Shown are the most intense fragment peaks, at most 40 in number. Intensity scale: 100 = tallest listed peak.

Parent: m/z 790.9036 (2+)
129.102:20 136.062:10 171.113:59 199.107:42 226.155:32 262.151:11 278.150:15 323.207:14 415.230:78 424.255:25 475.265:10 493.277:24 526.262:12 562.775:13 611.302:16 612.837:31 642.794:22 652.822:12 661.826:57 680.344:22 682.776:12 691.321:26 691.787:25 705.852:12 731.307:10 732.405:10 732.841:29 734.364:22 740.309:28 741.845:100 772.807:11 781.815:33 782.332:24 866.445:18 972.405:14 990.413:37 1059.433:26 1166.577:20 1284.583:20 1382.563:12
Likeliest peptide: IGSTENLK[Carboxymethyl]HQPGGGK
Confidence: possible
Precursor neutral mass: 1579.793 Da
Identified fragments:
m/z 415.230: y5+
m/z 680.344: y7+ +HQ
m/z 866.445: y8+ +K[Carboxymethyl]
m/z 705.852: y13++
m/z 734.364: y14++ +G
m/z 171.113: b2+ +IG
m/z 1166.577: b10+
m/z 129.102: y1-H2O+
m/z 526.262: y6-NH3+

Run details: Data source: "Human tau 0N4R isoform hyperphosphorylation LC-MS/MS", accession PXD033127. Sample organism: Homo sapiens. The sample: material: recombinant tau 0N4R protein; genotype: wild type tau; treatment: PKA then SAPK4 phosphorylation. The protein sample was treated with trypsin for digestion. Spectra from Q Exactive.